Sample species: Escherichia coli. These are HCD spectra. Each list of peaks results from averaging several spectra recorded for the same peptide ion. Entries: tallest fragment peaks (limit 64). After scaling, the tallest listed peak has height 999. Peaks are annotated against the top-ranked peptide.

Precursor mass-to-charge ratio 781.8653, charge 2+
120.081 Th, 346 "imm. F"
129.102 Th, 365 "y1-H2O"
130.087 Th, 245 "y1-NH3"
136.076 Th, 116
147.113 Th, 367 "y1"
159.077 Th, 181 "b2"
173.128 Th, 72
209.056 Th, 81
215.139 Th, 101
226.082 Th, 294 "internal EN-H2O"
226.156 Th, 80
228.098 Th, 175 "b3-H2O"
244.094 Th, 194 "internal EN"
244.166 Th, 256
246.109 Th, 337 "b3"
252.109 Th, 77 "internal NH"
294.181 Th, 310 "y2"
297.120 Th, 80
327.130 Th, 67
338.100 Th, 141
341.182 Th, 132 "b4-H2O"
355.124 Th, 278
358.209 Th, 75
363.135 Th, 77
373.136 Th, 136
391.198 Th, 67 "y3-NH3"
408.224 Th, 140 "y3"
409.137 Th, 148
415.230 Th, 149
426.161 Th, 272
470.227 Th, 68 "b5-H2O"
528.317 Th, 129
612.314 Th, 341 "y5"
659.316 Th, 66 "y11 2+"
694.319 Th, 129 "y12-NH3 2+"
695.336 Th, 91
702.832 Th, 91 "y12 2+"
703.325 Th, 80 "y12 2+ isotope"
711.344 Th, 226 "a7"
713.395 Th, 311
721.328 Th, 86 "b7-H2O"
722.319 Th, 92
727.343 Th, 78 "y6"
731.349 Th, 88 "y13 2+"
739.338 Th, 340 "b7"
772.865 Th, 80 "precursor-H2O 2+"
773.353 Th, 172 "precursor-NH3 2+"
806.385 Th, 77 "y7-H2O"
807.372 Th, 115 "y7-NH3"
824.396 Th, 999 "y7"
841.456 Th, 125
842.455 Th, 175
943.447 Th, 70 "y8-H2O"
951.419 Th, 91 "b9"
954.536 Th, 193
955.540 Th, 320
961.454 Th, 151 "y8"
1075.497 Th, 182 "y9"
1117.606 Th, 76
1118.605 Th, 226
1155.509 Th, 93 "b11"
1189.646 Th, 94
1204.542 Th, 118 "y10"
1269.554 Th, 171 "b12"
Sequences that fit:
1. TGSLENHPDGFNFK: very high
Mods: none | Elemental formula: C69H99N19O23 | Monoisotopic mass: 1561.7161 Da | Share of listed intensity explained: 64% | Bond coverage: 12 of 13 | Species: Escherichia coli | Residues the ladder does not order: G10-F11